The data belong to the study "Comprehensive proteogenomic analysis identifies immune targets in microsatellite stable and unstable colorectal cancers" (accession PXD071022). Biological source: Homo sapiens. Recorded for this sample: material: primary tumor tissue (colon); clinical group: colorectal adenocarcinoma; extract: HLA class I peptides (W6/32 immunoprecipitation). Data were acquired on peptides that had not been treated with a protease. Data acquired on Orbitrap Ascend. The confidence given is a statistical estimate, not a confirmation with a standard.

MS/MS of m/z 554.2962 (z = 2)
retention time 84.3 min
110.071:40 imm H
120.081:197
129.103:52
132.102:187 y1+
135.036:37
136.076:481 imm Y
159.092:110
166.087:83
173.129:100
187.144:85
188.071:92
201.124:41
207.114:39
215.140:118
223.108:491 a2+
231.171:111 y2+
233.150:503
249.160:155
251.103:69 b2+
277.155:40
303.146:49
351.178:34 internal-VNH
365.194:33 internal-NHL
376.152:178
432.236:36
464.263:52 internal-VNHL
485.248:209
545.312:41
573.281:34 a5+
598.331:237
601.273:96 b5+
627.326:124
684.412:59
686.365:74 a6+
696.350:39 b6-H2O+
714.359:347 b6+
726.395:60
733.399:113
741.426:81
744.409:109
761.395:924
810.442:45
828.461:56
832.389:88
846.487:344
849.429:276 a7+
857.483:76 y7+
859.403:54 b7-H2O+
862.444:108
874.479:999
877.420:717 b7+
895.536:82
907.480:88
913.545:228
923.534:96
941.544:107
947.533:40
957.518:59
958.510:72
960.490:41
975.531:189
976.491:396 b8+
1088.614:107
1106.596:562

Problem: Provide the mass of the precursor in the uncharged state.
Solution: Computed: 1106.578 Da. Method: (m/z − 1.00728) × 2.

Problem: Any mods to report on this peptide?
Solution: No modifications to list.

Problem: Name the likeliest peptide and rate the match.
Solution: SYVNHLYVI (prob. 0.99)

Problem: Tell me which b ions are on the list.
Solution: b2, b5, b6, b7 and b8.

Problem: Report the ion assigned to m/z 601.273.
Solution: That's b5+ at m/z 601.273, in other words the first 5 residues (SYVNH), charge 1+.

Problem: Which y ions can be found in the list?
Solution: y1, y2 and y7.